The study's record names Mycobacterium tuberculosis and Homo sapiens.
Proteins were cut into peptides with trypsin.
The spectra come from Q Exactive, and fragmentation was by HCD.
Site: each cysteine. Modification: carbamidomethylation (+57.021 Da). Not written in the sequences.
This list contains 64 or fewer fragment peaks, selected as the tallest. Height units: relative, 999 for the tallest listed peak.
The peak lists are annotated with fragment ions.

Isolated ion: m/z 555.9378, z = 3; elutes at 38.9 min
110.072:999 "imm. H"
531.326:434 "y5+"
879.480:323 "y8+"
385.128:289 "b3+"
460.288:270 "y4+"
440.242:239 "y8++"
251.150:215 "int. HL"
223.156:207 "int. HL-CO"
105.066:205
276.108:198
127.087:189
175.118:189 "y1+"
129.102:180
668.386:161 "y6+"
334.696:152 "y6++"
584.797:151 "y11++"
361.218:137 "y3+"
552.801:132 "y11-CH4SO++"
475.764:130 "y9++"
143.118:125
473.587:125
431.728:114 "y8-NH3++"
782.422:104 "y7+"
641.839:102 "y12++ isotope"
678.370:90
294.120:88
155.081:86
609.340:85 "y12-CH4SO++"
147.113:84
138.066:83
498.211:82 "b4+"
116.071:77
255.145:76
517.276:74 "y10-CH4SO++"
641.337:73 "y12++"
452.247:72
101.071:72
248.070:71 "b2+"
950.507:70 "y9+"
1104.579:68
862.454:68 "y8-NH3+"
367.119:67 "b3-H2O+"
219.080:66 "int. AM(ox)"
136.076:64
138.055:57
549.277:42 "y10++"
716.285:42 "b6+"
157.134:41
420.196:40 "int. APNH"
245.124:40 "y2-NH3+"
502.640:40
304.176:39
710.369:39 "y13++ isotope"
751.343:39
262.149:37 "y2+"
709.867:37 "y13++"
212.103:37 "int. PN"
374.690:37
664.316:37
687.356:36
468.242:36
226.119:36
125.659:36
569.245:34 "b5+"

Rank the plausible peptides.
{"SCHLAM(ox)APNHAVVSR": 0.99}

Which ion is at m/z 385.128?
For m/z 385.128, the assignment is b3+: the first 3 residues (SCH), charge 1+.

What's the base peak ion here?
The annotation at m/z 110.072 is imm. H, which stands for the immonium ion of histidine.

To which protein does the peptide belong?
Lactotransferrin (LTF, P02788, Homo sapiens), residues 607 to 621.